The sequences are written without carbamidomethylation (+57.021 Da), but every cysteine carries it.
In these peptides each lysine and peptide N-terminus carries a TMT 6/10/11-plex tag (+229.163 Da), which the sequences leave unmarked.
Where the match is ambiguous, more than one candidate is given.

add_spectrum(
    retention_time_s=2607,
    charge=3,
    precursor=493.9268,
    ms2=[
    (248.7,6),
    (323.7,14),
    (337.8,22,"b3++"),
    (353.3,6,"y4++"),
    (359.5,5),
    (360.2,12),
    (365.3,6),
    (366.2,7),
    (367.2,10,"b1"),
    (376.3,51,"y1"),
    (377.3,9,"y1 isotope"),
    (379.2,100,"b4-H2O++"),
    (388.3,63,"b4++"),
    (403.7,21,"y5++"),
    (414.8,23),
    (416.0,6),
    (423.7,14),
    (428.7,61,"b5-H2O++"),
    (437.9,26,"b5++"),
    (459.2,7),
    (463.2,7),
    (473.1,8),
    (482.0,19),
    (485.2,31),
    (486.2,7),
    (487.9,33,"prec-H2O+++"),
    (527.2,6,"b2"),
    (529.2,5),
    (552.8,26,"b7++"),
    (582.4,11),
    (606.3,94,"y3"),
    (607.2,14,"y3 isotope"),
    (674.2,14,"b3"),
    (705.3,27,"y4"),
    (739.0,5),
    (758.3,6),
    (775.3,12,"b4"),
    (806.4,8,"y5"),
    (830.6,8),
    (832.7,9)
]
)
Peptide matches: {"HCFTVDDK": "confident"}
Modifications: only the fixed ones
Precursor mass error: -0.5 ppm
Matched intensity: 74%
Backbone bonds with an ion: 6 of 7
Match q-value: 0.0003
Organism: Homo sapiens
Measured neutral mass: 1478.759 Da
Cleavage: one end was not made by the enzyme
Residues whose order the peaks leave open: none

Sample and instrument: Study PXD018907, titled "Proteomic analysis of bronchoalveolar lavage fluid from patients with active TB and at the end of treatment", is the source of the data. In terms of species, the sample is from Homo sapiens. Recorded for this sample: material: bronchoalveolar lavage fluid supernatant; mixed groups: active TB pretreatment and end of treatment in one TMT set; extract: albumin and IgG depleted, C18 StageTip fractionated peptides; fraction: fraction 3. Proteins were digested with trypsin. Instrument = Orbitrap Fusion Lumos; fragmentation = CID. Expect fragment mass errors of up to 0.5 m/z.